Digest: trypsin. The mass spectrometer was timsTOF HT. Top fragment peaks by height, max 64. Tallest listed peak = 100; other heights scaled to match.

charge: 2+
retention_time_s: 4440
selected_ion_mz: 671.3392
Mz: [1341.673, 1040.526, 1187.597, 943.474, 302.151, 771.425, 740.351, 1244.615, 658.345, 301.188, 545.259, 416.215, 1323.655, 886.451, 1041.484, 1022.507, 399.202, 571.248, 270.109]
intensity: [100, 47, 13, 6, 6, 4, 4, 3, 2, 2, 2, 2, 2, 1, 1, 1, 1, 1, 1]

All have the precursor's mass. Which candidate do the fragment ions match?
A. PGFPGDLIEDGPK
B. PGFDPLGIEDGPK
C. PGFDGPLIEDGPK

Final answer: A, PGFPGDLIEDGPK. The matched b and y ions number 14 for A, 9 for B and 11 for C.

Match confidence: 0.99
Assigned peaks: y3 at 301.188 | y4 at 416.215 | y5 at 545.259 | y6 at 658.345 | y7 at 771.425 | y8 at 886.451 | y9 at 943.474 | y10 at 1040.526 | y11 at 1187.597 | y12 at 1244.615 | b3 at 302.151 | b4 at 399.202 | b6 at 571.248 | b10 at 1041.484 | y10-H2O at 1022.507 | p at 1341.673 | PGD internal at 270.109